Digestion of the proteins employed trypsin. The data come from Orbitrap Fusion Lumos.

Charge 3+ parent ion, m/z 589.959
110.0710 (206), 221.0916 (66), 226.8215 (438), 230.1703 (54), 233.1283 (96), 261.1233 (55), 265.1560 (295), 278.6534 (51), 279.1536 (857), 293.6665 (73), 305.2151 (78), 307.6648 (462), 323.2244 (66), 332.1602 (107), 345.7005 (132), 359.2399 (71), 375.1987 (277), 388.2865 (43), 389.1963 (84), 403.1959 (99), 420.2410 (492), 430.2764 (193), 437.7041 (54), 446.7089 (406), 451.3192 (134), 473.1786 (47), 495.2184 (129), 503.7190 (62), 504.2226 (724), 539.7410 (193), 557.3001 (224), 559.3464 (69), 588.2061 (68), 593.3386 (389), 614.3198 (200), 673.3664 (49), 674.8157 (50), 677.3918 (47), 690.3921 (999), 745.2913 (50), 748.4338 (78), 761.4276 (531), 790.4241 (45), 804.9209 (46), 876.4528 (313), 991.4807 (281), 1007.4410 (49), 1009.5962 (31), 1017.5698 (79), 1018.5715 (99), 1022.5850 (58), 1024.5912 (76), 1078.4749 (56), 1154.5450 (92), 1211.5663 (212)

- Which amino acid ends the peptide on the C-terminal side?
  The residue is arginine (R).

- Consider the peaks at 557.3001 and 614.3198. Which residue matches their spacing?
  For a gap of 57.0197, the match is glycine (G), with residue mass 57.0215.

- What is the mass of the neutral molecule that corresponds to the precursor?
  That works out to 1766.855 Da: (m/z − 1.00728) × 3.

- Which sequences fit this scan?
  - (tmtpro)-N(deam)HGYDDAPYAALR, probability 99%

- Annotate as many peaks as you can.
  H immonium at 110.0710 | internal GY at 221.0916 | internal PY-CO at 233.1283 | internal PY at 261.1233 | b2++ at 279.1536 | whole tag at 305.2151 | b3++ at 307.6648 | internal APY at 332.1602 | y6++ at 345.7005 | y3 at 359.2399 | b4++ at 389.1963 | internal APYA at 403.1959 | b1 at 420.2410 | y4 at 430.2764 | b5-H2O++ at 437.7041 | b5++ at 446.7089 | internal HGYD at 473.1786 | b6-H2O++ at 495.2184 | b6++ at 504.2226 | b7++ at 539.7410 | b2 at 557.3001 | y5 at 593.3386 | b3 at 614.3198 | y6-NH3 at 673.3664 | y12++ at 674.8157 | y6 at 690.3921 | y7 at 761.4276 | y8 at 876.4528 | y9 at 991.4807 | b6 at 1007.4410 | b7 at 1078.4749 | y10 at 1154.5450 | y11 at 1211.5663

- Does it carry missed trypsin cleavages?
  No missed cleavages.

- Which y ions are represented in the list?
  y3, y4, y5, y6, y7, y8, y9, y10, y11 and y12.